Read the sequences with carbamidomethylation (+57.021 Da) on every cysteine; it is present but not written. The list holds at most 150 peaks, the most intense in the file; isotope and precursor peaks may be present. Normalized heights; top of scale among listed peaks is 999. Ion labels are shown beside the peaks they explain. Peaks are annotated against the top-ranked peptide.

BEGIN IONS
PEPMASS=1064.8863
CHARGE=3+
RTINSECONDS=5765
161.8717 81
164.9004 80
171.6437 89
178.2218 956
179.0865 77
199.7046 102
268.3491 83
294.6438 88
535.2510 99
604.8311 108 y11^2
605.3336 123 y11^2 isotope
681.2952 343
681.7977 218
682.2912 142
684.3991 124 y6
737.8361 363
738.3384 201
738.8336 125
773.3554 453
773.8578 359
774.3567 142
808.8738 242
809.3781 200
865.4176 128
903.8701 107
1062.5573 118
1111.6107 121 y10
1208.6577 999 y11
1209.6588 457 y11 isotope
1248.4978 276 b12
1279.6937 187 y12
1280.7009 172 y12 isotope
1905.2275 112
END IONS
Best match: LVDCDGSSEAVDLLAALLAAPGIQEPEIAVR (0.60)
Precursor neutral mass: 3191.637 Da

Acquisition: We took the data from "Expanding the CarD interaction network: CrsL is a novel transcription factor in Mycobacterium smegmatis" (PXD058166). Sample origin: Mycolicibacterium smegmatis. Conditions of this sample: material: cells; genotype: CarD-FLAG; treatment: anhydrotetracycline induction; dose: 1 ng/mL anhydrotetracycline; time: exponential phase (6 h); medium: Middlebrook 7H9 with 0.2% glycerol and 0.05% Tween 80; extract: anti-FLAG immunoprecipitation eluate. For digestion, trypsin was used. Instrument: Orbitrap Fusion Lumos, HCD.